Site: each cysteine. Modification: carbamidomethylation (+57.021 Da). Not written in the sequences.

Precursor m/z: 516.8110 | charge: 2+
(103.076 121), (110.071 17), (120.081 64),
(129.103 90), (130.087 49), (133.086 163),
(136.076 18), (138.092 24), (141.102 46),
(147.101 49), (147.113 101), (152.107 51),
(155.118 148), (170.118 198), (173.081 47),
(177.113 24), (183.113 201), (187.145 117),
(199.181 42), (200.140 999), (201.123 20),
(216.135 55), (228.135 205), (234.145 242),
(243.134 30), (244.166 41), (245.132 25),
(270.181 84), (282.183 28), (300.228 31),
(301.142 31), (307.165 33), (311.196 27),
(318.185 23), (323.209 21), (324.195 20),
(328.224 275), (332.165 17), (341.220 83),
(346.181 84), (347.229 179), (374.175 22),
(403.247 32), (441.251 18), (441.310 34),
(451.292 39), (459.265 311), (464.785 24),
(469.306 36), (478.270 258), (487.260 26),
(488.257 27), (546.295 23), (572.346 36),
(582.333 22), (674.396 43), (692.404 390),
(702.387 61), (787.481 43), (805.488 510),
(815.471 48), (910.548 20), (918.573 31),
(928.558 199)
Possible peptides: {"NLLK[+86.0368]MLSK": "fairly high"}
Modifications: hydroxyisobutyrylation on K4
Bonds covered: 7 of 7
Protein: Methylglutaconyl-CoA hydratase, mitochondrial (Auh, Q9JLZ3)
Position in protein: 81-88
Protein's organism: Mus musculus
Order not fixed by the main ion series: none
Peak assignments:
200.140 a2+
805.488 y6+
692.404 y5+
459.265 internal LK[+86.0368]M
328.224 internal LK[+86.0368]
478.270 y4+
234.145 y2+
228.135 b2+
183.113 internal LS-H2O
347.229 y3+
147.113 y1+
129.103 y1-H2O+
346.181 internal K[+86.0368]M
341.220 b3+
216.135 y2-H2O+
130.087 y1-NH3+
674.396 y5-H2O+
787.481 y6-H2O+
572.346 internal LLK[+86.0368]M
441.310 internal LLK[+86.0368]
403.247 y6++
918.573 y7+
300.228 internal LK[+86.0368]-CO
245.132 internal ML
546.295 internal K[+86.0368]MLS
318.185 internal K[+86.0368]M-CO
323.209 b3-H2O+
324.195 b3-NH3+
201.123 internal LS
332.165 internal MLS

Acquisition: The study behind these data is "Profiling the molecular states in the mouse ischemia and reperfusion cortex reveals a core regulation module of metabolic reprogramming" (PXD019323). Sample origin: Mus musculus. The study examines how lactate accumulating during the ischemia stage of ischemic stroke affects brain injury through protein lysine lactylation. Label-free proteome and lactylproteome profiling compared mouse ischemic cortex from sham mice, mice after 6 h ischemia, and mice after 1.5 h ischemia plus 24 h reperfusion, with three replicates per group. Protease: trypsin. Tandem mass spectra were obtained on Q Exactive Plus by means of HCD fragmentation.